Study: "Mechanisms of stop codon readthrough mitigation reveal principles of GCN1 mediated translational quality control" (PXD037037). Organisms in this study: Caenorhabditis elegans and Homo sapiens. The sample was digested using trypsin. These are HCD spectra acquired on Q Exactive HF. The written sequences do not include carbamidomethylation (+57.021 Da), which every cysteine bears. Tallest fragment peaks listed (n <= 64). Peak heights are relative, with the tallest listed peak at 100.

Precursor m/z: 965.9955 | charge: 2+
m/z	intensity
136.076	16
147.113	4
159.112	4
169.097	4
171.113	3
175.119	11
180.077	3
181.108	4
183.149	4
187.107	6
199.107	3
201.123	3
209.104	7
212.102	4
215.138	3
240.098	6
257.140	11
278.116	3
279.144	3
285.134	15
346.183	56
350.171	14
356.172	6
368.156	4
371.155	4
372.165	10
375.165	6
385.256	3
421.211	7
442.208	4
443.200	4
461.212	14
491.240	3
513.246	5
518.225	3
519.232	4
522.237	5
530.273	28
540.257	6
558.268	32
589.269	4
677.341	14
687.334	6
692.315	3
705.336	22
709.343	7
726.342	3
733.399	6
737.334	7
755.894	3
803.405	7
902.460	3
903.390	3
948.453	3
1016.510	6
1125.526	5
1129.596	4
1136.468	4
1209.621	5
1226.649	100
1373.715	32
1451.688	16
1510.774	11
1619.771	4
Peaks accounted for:
ion	m/z
y1+	175.119
y3+	346.183
y4+	461.212
y5+	589.269
y7+	803.405
y8+	902.460
y9+	1016.510
y10+	1129.596
y11+	1226.649
y12+	1373.715
y13+	1510.774
y13++	755.894
b2+	187.107
b3+	350.171
b4+	421.211
b5+	558.268
b6+	705.336
y4-H2O+	443.200
y11-NH3+	1209.621
b2-H2O+	169.097
b5-H2O+	540.257
a2+	159.112
a5+	530.273
a6+	677.341
internal-AH-CO	181.108
internal-VT	201.123
internal-AH	209.104
internal-TL	215.138
internal-HF-CO	257.140
internal-HF	285.134
internal-AHF	356.172
internal-YAH	372.165
internal-YAHF	519.232
Imm-Y	136.076
Peptide candidates: {"SVYAHFPINVTLQDGNR": "99%"}
Modifications: none; Formula: C86H131N25O26; Monoisotopic mass: 1929.9697 Da; Share of listed intensity explained: 78%; Backbone bonds with an ion: 13 of 16; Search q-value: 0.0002; Protein: Large ribosomal subunit protein uL6 (rpl-9, Q95Y90); Protein positions: 92-108; Neutral mass: 1929.976 Da